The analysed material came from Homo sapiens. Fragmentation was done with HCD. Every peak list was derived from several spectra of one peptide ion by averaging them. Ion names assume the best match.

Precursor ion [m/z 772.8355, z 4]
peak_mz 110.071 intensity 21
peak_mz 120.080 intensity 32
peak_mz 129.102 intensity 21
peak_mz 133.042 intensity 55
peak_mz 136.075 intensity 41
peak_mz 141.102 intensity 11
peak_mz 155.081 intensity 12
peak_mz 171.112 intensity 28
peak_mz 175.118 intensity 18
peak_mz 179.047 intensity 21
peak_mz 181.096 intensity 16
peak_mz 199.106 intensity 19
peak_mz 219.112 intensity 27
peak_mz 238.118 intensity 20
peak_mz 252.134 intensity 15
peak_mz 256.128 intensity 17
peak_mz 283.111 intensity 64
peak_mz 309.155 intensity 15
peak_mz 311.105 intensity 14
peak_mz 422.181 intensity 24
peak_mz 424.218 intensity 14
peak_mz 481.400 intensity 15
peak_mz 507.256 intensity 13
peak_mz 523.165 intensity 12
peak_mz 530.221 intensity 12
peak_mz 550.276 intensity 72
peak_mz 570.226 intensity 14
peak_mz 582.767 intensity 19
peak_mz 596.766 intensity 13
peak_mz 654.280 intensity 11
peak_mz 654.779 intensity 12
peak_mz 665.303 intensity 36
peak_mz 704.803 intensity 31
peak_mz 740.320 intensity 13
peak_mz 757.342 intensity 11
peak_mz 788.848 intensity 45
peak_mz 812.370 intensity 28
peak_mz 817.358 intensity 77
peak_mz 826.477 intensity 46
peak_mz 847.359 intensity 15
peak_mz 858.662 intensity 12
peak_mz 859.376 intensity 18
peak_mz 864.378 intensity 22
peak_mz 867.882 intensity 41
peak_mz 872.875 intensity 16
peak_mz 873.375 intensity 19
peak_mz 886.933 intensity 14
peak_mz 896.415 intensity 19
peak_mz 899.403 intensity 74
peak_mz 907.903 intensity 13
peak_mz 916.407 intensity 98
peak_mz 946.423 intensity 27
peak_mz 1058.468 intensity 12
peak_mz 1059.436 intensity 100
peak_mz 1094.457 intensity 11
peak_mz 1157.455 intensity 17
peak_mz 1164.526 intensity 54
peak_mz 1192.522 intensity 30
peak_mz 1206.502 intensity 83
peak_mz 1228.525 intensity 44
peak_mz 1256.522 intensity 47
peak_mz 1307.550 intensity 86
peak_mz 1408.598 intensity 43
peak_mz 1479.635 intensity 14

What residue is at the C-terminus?
R = arginine.

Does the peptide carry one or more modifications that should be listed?
Yes. Present: carbamidomethylation on C2, carbamidomethylation on C3, carbamidomethylation on C8, carbamidomethylation on C19 and carbamidomethylation on C25.

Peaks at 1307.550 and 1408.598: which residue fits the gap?
The residue matching the gap of 101.048 is threonine (T), residue mass 101.048.

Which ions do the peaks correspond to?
{"120.08": "Imm-F", "133.04": "Imm-C(cam)", "136.08": "Imm-Y", "155.08": "int. GP", "171.11": "int. PT-CO", "175.12": "y1", "181.10": "int. PT-H2O", "199.11": "int. PT", "238.12": "int. PTG-H2O", "256.13": "int. PTG", "422.18": "y3", "424.22": "int. PTGPA", "530.22": "y8++", "550.28": "y4", "654.28": "y10++", "654.78": "y10++ isotope", "665.30": "y5", "704.80": "y11++", "740.32": "y12++", "788.85": "y13++", "812.37": "y6", "817.36": "y14++", "859.38": "y15-NH3++", "867.88": "y15++", "899.40": "y7", "907.90": "y16-NH3++", "916.41": "y16++", "1059.44": "y8", "1206.50": "y9", "1307.55": "y10", "1408.60": "y11", "1479.64": "y12"}

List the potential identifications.
  YC(+57.02)C(+57.02)ALRSC(+57.02)SVPTGPATTFC(+57.02)SFDKSC(+57.02)R | 99%